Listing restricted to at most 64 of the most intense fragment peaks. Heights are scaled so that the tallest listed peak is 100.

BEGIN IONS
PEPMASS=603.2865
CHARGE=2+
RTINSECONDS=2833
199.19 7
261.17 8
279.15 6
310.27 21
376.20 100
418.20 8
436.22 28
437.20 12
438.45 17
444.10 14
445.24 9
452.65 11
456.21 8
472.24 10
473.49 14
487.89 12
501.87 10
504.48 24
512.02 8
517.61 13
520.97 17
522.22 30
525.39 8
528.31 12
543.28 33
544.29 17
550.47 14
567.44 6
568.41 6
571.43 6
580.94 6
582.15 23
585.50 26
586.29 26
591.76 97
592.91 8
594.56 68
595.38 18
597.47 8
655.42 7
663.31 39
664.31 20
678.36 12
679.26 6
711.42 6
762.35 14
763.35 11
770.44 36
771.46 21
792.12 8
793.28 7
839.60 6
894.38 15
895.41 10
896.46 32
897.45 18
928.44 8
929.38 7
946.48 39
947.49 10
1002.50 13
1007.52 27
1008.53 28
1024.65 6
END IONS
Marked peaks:
y4 436.22
y7 663.31
y8 762.35
b4 444.10
b5 543.28
b8 770.44
y4-H2O 418.20
b2-H2O 199.19
b5-H2O 525.39
b9-H2O 839.60
precursor-H2O++ 594.56
y7 M+1 664.31
b8 M+1 771.46
Possible identities:
1. DTVQVGGISDTN - 75%
Precursor neutral mass: 1204.558 Da

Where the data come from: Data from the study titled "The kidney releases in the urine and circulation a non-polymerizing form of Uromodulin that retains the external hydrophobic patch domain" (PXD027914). Sample source (organism): Homo sapiens. The study asks whether a non-polymerizing form of uromodulin that keeps the external hydrophobic patch (THP+EHP) exists in urine and serum. Uromodulin was immunoprecipitated from human urine (after removing polymerizing THP) or from serum and digested with trypsin or chymotrypsin to map its C terminus by LC-MS/MS with different fragmentation modes. Experimental condition: method: Orbitrap Fusion Lumos, chymotrypsin digest, CID. Enzyme used for proteolysis: chymotrypsin. Dissociation method: CID. The fragment scans are low resolution (about ±0.5 m/z).